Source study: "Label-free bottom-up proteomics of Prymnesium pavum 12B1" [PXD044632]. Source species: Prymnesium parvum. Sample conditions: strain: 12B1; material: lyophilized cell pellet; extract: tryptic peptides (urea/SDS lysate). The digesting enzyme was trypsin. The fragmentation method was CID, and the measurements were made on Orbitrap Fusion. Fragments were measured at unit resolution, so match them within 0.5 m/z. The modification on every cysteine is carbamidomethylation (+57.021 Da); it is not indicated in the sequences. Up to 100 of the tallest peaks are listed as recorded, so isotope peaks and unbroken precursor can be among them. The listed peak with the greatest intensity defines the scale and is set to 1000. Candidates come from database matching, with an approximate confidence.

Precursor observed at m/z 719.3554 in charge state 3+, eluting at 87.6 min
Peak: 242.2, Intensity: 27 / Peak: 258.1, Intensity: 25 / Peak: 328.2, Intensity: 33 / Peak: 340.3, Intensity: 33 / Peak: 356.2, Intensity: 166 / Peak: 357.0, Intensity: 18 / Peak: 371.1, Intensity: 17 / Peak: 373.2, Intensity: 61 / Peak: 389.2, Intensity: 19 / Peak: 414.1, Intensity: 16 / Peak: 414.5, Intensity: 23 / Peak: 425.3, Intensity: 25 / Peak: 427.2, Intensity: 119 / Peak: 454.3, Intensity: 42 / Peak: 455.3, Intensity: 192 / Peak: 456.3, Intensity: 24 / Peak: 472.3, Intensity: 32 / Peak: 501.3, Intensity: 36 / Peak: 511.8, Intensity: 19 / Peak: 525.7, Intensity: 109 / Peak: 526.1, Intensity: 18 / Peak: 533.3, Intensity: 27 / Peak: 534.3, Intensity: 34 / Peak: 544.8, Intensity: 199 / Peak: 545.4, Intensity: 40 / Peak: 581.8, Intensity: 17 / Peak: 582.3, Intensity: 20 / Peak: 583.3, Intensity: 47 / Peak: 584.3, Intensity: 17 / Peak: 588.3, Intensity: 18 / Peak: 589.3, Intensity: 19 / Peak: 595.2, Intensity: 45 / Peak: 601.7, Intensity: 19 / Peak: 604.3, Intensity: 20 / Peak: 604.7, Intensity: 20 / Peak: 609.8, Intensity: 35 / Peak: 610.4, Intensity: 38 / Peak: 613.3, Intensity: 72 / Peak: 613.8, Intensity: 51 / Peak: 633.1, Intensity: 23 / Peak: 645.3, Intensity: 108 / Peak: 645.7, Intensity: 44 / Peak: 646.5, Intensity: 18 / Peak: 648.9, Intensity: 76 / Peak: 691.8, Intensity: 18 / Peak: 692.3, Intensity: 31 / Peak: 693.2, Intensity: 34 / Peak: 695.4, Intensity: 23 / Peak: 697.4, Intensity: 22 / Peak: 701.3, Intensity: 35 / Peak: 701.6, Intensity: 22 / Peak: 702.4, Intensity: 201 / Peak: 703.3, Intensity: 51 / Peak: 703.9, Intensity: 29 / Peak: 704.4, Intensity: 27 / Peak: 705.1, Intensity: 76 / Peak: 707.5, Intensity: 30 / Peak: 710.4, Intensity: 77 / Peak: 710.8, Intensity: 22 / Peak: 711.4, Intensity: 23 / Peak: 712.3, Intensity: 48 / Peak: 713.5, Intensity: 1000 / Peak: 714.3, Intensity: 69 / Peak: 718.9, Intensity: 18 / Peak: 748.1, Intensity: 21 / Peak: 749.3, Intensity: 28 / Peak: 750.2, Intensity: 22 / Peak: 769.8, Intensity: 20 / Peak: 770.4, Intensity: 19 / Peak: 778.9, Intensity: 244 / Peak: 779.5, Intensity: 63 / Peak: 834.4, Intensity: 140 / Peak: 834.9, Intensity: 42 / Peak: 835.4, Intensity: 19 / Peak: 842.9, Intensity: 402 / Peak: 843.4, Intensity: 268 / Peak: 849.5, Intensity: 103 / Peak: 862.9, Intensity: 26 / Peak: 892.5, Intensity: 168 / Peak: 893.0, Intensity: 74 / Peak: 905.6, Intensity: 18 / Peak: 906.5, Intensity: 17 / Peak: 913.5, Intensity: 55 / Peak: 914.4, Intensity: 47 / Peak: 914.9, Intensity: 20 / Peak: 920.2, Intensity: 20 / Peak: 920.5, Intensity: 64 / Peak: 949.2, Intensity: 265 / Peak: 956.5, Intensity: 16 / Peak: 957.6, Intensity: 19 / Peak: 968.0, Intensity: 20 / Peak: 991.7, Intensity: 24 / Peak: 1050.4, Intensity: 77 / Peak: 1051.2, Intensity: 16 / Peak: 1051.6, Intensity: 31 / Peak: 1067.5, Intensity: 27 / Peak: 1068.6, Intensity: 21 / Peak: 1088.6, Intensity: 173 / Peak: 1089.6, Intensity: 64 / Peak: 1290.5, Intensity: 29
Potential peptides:
* QMLVQEMAHPAAFGGSSPLGK (0.99)
Elemental formula: C94H150N26O28S2
Monoisotopic mass: 2155.0554 Da
From protein: Mitochondrial-processing peptidase subunit alpha (AB1Y20_007074, A0AB34J273)
Species: Prymnesium parvum
Measured neutral mass: 2155.044 Da
Ions assigned:
242.2,b2-H2O
356.2,b3-NH3
357.0,b3-NH3 isotope
373.2,b3
425.3,y9 2+
427.2,y14-H2O 3+ or y14-NH3 3+
454.3,b4-H2O
455.3,b4-NH3
456.3,b4-NH3 isotope
472.3,b4
501.3,y5
544.8,y12 2+
613.3,y13 2+
645.3,y7
648.9,y14 2+
702.4,y8
703.3,y8 isotope
712.3,b6-NH3
713.5,parent-H2O 3+
778.9,y16 2+
834.4,y17-NH3 2+ or y17-H2O 2+
842.9,y17 2+
849.5,y9
892.5,y18 2+
913.5,b8-H2O
949.2,y19 2+
991.7,y11
1088.6,y12
1089.6,y12 isotope